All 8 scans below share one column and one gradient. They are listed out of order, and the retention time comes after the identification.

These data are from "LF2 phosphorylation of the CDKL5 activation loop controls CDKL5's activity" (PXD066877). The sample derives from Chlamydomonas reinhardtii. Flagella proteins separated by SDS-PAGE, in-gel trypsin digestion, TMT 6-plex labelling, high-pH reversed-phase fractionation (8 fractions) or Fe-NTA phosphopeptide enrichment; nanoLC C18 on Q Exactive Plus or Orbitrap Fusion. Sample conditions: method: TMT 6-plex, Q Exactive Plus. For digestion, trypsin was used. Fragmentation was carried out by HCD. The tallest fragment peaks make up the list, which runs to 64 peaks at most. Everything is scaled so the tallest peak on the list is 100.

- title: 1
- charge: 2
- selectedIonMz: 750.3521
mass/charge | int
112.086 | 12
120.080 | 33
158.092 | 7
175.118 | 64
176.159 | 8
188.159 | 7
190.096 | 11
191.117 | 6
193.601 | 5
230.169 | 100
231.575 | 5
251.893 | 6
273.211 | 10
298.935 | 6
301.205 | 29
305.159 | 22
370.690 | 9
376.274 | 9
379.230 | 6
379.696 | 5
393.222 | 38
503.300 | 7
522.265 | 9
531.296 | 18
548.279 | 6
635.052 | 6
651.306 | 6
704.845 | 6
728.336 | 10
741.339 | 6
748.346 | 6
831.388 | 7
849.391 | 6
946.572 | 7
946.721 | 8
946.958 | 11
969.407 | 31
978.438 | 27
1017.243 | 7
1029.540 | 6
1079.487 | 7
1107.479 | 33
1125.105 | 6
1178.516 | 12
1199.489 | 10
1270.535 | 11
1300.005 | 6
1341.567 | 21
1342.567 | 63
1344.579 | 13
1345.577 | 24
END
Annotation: y(1) +R = 175.118, y(3) +AF = 393.222, y(4) +E = 522.265, y(5) +E = 651.306, y(8) +GC[+57.0215]T = 969.407, y(10) +TE = 1199.489, b(1) +[+229.1629]-A = 301.205, b(3) +TE = 531.296, b(5) +GC[+57.0215] = 748.346, b(6) +T = 849.391, b(7) +E = 978.438, b(8) +E = 1107.479, b(9) +A = 1178.516, y(1)-NH3 = 158.092, y(2)-NH3 = 305.159, b(6)-H2O = 831.388, a(1) = 273.211, a(3) = 503.300, a(8) = 1079.487, parent-H2O 2+ = 741.339, imm. R-NH3 = 112.086, imm. F = 120.080, whole tag = 230.169
Proposed sequence: [+229.1629]-ATEGC[+57.0215]TEEAFR
Confidence: 99%
Elution time: 175.8 minutes

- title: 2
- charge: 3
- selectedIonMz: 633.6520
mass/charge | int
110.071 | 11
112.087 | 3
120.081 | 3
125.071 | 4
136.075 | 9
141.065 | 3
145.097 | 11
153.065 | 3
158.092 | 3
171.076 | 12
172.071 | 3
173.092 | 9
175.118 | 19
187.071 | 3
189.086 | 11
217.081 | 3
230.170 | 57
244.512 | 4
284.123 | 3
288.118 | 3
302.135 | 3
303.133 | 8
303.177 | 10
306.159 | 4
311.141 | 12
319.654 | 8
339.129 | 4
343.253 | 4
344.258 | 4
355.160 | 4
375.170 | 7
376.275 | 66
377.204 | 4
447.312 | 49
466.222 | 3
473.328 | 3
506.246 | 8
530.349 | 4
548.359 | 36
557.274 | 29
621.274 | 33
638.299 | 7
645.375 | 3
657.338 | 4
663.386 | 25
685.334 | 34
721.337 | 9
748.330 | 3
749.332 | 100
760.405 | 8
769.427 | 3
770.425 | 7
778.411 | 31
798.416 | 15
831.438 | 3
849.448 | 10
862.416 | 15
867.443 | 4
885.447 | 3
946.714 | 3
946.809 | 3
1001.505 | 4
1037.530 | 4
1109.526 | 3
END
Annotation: y(1) +K[+229.1629] = 376.275, y(2) +A = 447.312, y(3) +T = 548.359, y(4) +D = 663.386, y(5) +D = 778.411, y(6) +A = 849.448, y(8) +ST = 1037.530, b(1) +[+229.1629]-M[+15.9949] = 377.204, b(2) +E = 506.246, b(3) +D = 621.274, b(4) +Q = 749.332, b(5) +I = 862.416, y(3)-H2O = 530.349, y(4)-H2O = 645.375, y(5)-H2O = 760.405, y(6)-H2O = 831.438, b(3)-CH4SO = 557.274, b(4)-CH4SO = 685.334, b(5)-CH4SO = 798.416, b(6)-CH4SO = 885.447, a(4) = 721.337, internal TA-CO = 145.097, internal ST-H2O = 171.076, internal TA = 173.092, internal AD = 187.071, internal ST = 189.086, internal DT = 217.081, internal TAD = 288.118, whole tag = 230.170
Proposed sequence: [+229.1629]-M[+15.9949]EDQISTADDTAK[+229.1629]
Confidence: 99%
Elution time: 185.0 minutes

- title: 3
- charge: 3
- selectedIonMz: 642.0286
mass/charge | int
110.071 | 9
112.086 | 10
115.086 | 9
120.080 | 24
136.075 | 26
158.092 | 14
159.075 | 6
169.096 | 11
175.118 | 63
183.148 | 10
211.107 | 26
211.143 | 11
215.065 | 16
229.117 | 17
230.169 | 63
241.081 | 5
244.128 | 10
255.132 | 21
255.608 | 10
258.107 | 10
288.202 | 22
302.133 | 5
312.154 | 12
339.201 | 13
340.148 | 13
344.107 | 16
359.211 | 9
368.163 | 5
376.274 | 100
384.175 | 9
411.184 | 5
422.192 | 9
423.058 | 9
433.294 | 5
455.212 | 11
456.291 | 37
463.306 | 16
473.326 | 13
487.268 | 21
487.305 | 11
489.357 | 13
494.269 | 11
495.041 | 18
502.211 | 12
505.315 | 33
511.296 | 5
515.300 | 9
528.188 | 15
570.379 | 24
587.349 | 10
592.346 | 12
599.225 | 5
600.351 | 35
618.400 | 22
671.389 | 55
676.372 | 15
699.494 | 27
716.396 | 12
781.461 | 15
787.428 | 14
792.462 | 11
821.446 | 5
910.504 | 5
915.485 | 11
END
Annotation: y(1) +R = 175.118, y(2) +I = 288.202, y(5) +AVE = 587.349, y(6) +E = 716.396, y(7) +A = 787.428, y(8) +Q = 915.485, b(1) +[+229.1629]-E = 359.211, b(2) +Q = 487.268, b(3) +L = 600.351, b(4) +A = 671.389, y(1)-NH3 = 158.092, internal PLQ = 339.201, imm. R-NH3 = 112.086, whole tag = 230.169
Proposed sequence: [+229.1629]-EQLAPLQQAEAVEIR
Confidence: 99%
Elution time: 231.8 minutes

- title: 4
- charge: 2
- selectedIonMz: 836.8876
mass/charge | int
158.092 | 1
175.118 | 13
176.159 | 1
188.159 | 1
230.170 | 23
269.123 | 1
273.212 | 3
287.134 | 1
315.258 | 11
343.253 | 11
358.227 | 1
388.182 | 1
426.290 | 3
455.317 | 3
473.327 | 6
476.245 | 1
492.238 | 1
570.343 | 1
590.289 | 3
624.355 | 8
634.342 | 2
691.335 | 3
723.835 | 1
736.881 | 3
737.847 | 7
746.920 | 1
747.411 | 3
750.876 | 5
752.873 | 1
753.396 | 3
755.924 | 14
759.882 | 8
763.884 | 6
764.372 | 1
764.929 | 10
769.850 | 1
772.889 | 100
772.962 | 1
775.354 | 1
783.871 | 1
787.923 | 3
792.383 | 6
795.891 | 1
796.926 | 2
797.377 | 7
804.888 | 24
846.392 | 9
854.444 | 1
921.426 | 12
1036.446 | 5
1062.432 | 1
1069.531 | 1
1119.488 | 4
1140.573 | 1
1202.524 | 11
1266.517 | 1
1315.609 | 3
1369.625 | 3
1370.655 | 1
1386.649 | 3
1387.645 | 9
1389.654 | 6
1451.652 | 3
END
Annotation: y(1) +R = 175.118, y(4) +ATE = 476.245, y(5) +N = 590.289, y(6) +T = 691.335, y(7) +T = 792.383, y(8) +E = 921.426, y(9) +D = 1036.446, b(1) +[+229.1629]-L = 343.253, b(10) = 1369.625, y(1)-NH3 = 158.092, y(2)-NH3 = 287.134, y(3)-NH3 = 388.182, y(7)-NH3 = 775.354, y(10)-CH4SO = 1119.488, y(11)-CH4SO = 1266.517, b(2)-CH4SO = 426.290, a(1) = 315.258, parent-CH4SO 2+ = 804.888, whole tag = 230.170
Proposed sequence: [+229.1629]-LM[+15.9949]M[+15.9949]DETTNATER
Confidence: 99%
Elution time: 154.3 minutes

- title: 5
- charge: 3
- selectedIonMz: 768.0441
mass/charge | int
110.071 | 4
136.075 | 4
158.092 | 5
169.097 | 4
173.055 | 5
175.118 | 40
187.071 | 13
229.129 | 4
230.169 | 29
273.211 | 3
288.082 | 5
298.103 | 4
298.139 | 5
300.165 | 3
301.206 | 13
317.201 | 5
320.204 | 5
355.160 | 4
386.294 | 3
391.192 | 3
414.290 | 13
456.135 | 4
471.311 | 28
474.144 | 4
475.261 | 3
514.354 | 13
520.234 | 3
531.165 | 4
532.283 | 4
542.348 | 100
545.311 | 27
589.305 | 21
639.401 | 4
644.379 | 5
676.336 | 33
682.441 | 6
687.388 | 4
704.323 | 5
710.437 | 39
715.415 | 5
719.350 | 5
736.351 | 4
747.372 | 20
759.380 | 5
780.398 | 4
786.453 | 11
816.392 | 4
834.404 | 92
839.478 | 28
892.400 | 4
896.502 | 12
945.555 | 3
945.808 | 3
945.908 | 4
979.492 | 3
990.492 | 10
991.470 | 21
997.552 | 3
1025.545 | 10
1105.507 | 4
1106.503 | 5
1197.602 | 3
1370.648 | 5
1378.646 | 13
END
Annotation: y(1) +R = 175.118, y(5) = 475.261, y(6) +G = 532.283, y(7) +G = 589.305, y(8) +S = 676.336, y(9) +A = 747.372, y(10) +S = 834.404, y(12) +GV = 990.492, b(1) +[+229.1629]-A = 301.206, b(2) +L = 414.290, b(3) +G = 471.311, b(4) +A = 542.348, b(5) +P = 639.401, b(6) +A = 710.437, b(7) +E = 839.478, b(8) +G = 896.502, b(9) +E = 1025.545, b(11) +GD = 1197.602, y(1)-NH3 = 158.092, y(2)-NH3 = 229.129, y(3)-NH3 = 300.165, y(10)-H2O = 816.392, a(1) = 273.211, a(2) = 386.294, a(4) = 514.354, a(6) = 682.441, a(9) = 997.552, internal AP = 169.097, internal GD = 173.055, internal EG = 187.071, internal GDD = 288.082, internal PAE = 298.139, internal PAEG = 355.160, whole tag = 230.169
Proposed sequence: [+229.1629]-ALGAPAEGEGDDGVSASGGSAAAR
Confidence: 99%
Elution time: 199.0 minutes

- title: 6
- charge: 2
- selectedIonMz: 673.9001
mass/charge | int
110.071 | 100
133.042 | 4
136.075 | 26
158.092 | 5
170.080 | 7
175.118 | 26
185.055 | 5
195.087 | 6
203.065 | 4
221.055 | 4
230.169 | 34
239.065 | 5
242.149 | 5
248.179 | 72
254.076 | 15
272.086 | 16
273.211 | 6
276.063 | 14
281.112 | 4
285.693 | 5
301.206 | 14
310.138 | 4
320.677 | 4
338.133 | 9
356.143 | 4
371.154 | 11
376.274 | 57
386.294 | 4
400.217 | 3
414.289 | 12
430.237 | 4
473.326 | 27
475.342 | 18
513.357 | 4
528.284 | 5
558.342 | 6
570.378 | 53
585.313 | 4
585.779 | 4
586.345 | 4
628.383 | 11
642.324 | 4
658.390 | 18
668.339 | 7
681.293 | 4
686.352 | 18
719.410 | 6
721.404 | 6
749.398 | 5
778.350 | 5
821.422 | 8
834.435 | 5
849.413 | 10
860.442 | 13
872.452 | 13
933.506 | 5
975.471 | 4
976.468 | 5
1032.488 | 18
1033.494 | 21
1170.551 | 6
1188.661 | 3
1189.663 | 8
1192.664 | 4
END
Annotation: y(1) +K[+229.1629] = 376.274, y(2) +V = 475.342, y(4) +ED = 719.410, y(5) +D = 834.435, y(6) +V = 933.506, b(1) +[+229.1629]-A = 301.206, b(2) +I = 414.289, b(3) +V = 513.357, b(4) +D = 628.383, b(6) +ED = 872.452, a(1) = 273.211, a(2) = 386.294, whole tag = 230.169
Proposed sequence: [+229.1629]-AIVDEDVK[+229.1629]
Confidence: 99%
Elution time: 217.4 minutes

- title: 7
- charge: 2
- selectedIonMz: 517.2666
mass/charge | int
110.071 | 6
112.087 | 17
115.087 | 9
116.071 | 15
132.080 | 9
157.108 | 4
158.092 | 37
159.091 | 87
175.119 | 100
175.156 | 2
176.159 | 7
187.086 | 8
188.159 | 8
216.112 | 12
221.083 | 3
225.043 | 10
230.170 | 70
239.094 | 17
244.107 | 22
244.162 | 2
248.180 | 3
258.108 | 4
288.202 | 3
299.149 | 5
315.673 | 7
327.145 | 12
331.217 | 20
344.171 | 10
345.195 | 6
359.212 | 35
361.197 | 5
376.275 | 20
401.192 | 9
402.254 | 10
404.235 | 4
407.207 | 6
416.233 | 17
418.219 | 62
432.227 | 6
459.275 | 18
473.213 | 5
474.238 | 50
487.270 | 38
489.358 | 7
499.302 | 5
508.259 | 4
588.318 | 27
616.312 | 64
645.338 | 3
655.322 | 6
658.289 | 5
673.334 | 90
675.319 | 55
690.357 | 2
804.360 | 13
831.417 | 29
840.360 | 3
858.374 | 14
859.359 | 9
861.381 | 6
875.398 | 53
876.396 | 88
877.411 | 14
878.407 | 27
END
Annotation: y(1) +R = 175.119, y(2) +W = 361.197, y(3) +G = 418.219, y(6) +GAE = 675.319, b(1) +[+229.1629]-E = 359.212, b(2) +G = 416.233, b(3) +A = 487.270, b(4) +E = 616.312, b(5) +G = 673.334, y(1)-H2O = 157.108, y(1)-NH3 = 158.092, y(2)-NH3 = 344.171, y(3)-NH3 = 401.192, y(6)-NH3 = 658.289, b(5)-H2O = 655.322, a(1) = 331.217, a(3) = 459.275, a(4) = 588.318, a(5) = 645.338, parent-H2O 2+ = 508.259, internal GW-CO = 216.112, internal GW = 244.107, internal GAE = 258.108, imm. R-NH3 = 112.087, imm. W = 159.091, whole tag = 230.170
Proposed sequence: [+229.1629]-EGAEGWR
Confidence: 99%
Elution time: 154.7 minutes

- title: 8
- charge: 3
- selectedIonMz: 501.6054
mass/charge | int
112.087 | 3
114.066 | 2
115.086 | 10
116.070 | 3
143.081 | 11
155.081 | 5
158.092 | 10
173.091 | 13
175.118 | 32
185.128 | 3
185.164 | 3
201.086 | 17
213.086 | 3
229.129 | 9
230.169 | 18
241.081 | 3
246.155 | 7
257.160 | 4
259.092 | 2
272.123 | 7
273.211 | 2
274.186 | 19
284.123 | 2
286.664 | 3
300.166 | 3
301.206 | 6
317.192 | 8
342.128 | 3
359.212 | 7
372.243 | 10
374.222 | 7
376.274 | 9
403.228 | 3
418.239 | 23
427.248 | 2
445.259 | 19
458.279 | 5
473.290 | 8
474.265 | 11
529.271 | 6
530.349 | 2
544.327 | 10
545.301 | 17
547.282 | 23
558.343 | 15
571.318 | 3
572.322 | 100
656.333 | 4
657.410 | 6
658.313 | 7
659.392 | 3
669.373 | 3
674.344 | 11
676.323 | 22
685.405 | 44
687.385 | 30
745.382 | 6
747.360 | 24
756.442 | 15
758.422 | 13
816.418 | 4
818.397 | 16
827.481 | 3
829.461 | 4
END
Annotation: y(1) +R = 175.118, y(2) +A = 246.155, y(3) +A = 317.192, y(4) +T = 418.239, y(5) +E = 547.282, y(6) +E = 676.323, y(7) +A = 747.360, y(8) +A = 818.397, b(1) +[+229.1629]-A = 301.206, b(2) +A = 372.243, b(4) +EA = 572.322, b(5) +L = 685.405, b(6) +A = 756.442, b(7) +A = 827.481, y(1)-NH3 = 158.092, y(2)-NH3 = 229.129, y(3)-NH3 = 300.166, y(5)-H2O = 529.271, y(6)-H2O = 658.313, a(1) = 273.211, a(3) = 473.290, a(4) = 544.327, a(5) = 657.410, internal AA-CO = 115.086, internal AA = 143.081, internal TA-H2O = 155.081, internal TA = 173.091, internal AL = 185.128, internal AE = 201.086, internal EE-H2O = 241.081, internal EE = 259.092, internal AEA = 272.123, imm. R-NH3 = 112.087, whole tag = 230.169
Proposed sequence: [+229.1629]-AAEALAAEETAAR
Confidence: 99%
Elution time: 224.5 minutes